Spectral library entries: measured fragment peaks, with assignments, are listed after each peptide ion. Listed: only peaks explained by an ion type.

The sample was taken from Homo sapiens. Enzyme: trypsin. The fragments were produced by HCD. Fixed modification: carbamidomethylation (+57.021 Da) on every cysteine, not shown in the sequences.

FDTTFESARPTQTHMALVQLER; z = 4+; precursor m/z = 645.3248
185.164 30 int. LV-CO
213.159 17 int. LV
221.128 15 int. TF-CO
235.107 67 a2
249.122 12 int. TF
263.102 71 b2
270.108 12 int. ESA-H2O
288.119 10 int. ESA
545.304 21 y4
548.801 20 y9^2+
613.325 20 y16^3+
656.340 20 y17^3+
705.363 59 y18^3+
732.833 11 b13-H2O^2+
739.049 35 y19^3+
757.453 42 y6
772.730 89 y20^3+
811.072 43 y21^3+
828.492 100 y7
919.487 27 y16^2+
959.530 67 y8
984.008 29 y17^2+
1057.542 35 y18^2+
1096.590 9 y9
Assignment confidence: 0.99

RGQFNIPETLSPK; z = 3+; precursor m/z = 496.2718
120.081 16 imm(F)
129.102 4 y1-H2O
130.086 2 y1-NH3
147.113 3 y1
199.108 5 int. PE-CO
200.139 1 int. NI-CO
214.130 3 b2
226.155 2 y2-H2O
227.102 6 int. PE
228.135 1 int. NI
244.165 7 y2
262.118 8 int. FN
302.151 5 b5^2+
310.140 2 int. PET-H2O
314.193 1 a3
328.149 3 int. PET
331.198 7 y3
342.188 27 b3
358.694 3 b6^2+
377.210 3 y7-H2O^2+
386.216 20 y7^2+
444.282 2 y4
461.261 2 a4
472.230 3 b4-NH3
489.257 13 b4
527.321 1 y5-H2O
528.266 5 int. PETLS
545.329 13 y5
575.305 4 a5
586.274 4 b5-NH3
603.300 100 b5
656.361 2 y6-H2O
674.372 11 y6
688.388 20 a6
699.353 2 b6-NH3
716.384 22 b6
753.414 6 y7-H2O
771.425 81 y7
884.507 2 y8
Assignment confidence: 0.99

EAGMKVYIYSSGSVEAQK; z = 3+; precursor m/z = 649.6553
129.102 6 y1-H2O
130.086 2 y1-NH3
136.076 100 imm(Y)
147.076 4 int. SS-CO
147.112 5 y1
173.092 7 a2
175.072 3 int. SS
183.076 2 b2-H2O
201.086 3 b2
223.107 4 int. YS-CO
251.101 4 int. YS
258.145 3 y2-NH3
275.170 5 y2
346.208 15 y3
394.197 4 y8-H2O^2+
416.229 3 int. GMKV
475.249 20 y4
504.318 12 int. KVYI
574.317 13 y5
598.304 11 b6-H2O
661.349 11 y6
718.375 55 y7
761.361 25 b7-H2O
779.383 19 b7
805.403 42 y8
874.441 32 b8-H2O
1037.487 6 y10-H2O
1055.493 23 y10
Assignment confidence: 0.99

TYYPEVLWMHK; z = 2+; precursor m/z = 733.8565
102.055 7 imm(E)
110.071 28 imm(H)
129.102 13 y1-H2O
130.086 8 y1-NH3
136.076 56 imm(Y)
147.113 13 y1
185.165 27 int. VL-CO
199.107 4 int. PE-CO
213.159 4 int. VL
227.102 10 int. PE
237.123 100 a2
265.118 56 b2
266.161 4 y2-H2O
284.171 11 y2
326.172 8 int. PEV
415.209 11 y3
520.273 31 y8^2+
528.280 4 int. EVLW
601.289 11 y4
601.805 10 y9^2+
602.306 13 y9^2+ iso1
714.371 8 y5
756.376 4 int. PEVLWM
813.439 8 y6
942.479 10 y7
1039.537 52 y8
1202.591 7 y9
1203.591 9 y9 iso1
Assignment confidence: 0.90